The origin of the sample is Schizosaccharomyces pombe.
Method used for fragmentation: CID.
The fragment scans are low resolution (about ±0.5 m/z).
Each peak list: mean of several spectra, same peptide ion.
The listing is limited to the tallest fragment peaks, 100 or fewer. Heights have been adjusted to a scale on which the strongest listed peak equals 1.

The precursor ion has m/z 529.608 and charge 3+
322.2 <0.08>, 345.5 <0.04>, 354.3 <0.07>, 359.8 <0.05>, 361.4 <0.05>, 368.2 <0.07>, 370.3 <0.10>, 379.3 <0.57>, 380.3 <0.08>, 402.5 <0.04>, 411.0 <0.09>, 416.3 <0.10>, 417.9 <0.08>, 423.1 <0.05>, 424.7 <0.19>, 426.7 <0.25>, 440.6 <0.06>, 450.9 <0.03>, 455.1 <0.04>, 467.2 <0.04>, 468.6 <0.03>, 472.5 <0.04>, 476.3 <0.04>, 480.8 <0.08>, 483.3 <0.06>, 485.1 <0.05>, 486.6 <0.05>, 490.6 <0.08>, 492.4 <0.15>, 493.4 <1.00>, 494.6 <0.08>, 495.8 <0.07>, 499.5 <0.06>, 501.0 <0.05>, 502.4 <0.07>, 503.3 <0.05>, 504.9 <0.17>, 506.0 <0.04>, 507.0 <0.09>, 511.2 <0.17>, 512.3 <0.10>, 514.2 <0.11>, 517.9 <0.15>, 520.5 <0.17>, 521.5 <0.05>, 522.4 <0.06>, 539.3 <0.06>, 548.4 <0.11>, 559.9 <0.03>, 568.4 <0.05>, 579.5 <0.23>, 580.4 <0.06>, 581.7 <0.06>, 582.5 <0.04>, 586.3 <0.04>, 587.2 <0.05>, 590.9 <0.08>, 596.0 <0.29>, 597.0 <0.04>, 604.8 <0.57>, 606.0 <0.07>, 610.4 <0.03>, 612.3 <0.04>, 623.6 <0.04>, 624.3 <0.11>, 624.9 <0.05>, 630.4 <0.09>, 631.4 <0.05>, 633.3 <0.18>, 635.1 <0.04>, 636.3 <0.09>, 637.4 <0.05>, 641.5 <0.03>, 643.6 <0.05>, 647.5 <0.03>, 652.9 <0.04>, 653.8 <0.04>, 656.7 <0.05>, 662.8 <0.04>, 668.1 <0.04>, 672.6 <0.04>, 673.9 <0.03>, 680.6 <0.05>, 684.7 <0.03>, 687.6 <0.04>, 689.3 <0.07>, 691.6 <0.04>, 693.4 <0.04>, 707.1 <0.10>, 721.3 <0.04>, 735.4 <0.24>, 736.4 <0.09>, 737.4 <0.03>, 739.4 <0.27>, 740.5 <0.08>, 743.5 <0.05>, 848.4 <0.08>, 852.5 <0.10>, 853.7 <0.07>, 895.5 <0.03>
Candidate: NLHGDVVLC(+57.02)SLGFR
How sure: 99%
Intensity explained: 42% | Bonds covered: 8 of 13 | Protein: FACT complex subunit spt16 (spt16, O94267) | Residues: 273-286 | Organism: Schizosaccharomyces pombe
Annotation:
- y2+, 322.2
- y6++, 370.3
- y3+, 379.3
- y3+ iso1, 380.3
- b8++, 424.7
- y7++, 426.7
- y4+, 492.4
- b9++, 504.9
- b10++, 548.4
- y5+, 579.5
- y5+ iso1, 580.4
- b11-H2O++, 596.0
- b11++, 604.8
- b12++, 633.3
- b6+, 636.3
- b13++, 707.1
- b7+, 735.4
- b7+ iso1, 736.4
- y6+, 739.4
- y6+ iso1, 740.5
- y7+, 852.5